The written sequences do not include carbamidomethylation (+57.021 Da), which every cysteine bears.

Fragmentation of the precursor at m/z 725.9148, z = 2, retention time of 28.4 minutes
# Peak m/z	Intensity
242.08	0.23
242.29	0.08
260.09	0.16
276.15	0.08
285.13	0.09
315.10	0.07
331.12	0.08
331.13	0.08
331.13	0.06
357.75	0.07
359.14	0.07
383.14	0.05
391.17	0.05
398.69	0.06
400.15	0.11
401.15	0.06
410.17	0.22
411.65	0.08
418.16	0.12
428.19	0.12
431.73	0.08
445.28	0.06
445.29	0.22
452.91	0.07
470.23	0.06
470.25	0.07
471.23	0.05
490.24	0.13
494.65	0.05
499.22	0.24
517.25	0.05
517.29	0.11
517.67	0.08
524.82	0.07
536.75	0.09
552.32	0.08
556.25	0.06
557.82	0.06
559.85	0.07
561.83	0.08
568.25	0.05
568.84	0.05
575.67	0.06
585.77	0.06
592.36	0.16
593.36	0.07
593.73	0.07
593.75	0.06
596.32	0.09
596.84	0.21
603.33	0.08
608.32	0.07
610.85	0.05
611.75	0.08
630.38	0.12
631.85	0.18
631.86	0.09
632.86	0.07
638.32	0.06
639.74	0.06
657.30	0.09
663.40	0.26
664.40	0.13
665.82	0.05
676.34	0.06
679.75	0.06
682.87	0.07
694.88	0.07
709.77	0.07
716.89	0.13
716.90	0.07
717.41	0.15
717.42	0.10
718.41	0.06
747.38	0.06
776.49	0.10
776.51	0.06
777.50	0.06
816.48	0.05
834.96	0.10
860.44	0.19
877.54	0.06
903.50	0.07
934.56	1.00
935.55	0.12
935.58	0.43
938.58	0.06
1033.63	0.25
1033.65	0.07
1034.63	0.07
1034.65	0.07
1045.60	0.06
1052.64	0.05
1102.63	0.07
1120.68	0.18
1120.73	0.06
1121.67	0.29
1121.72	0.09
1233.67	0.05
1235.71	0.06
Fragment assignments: 445.29 [y4+]; 592.36 [y5+ +F]; 663.40 [y6+ +A]; 776.49 [y7+ +I]; 877.54 [y8+ +T]; 934.56 [y9+ +G]; 1033.63 [y10+ +V]; 1120.68 [y11+ +S]; 596.84 [y12++ +A]; 631.85 [y13++ +A]; 260.09 [b3+ +STA]; 331.13 [b4+ +A]; 418.16 [b5+ +S]; 517.25 [b6+ +V]; 1233.67 [b13+]; 428.19 [y4-NH3+]; 1102.63 [y11-H2O+]; 242.08 [b3-H2O+]; 400.15 [b5-H2O+]; 499.22 [b6-H2O+]; 556.25 [b7-H2O+]; 657.30 [b8-H2O+]; 716.89 [precursor-H2O++]; 593.36 [y5+ isotope]; 664.40 [y6+ isotope]; 935.55 [y9+ isotope]
Best candidate: STAASVGTIAFKVAK [0.99]
Mods: none
Formula: C65H111N17O20
Calculated mass: 1449.8191 Da
Error: -2.8 ppm
Cleavages seen: 11 of 14
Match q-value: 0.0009
Measured neutral mass: 1449.815 Da
Residues whose order the peaks leave open: S1-T2, K12-V13, A14-K15

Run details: The sample was taken from Euglena gracilis. Sample conditions: strain: NIES-48; material: cells; treatment: anaerobic (sealed, dark, no shaking, 2 days); medium: nitrogen-free modified Cramer-Myers medium pH 3.5; extract: K-epsilon-GG ubiquitin remnant peptide enrichment; method: timsTOF HT, 60 min gradient, DDA. The digesting enzyme was trypsin. The fragment scans are low resolution (about ±0.5 m/z).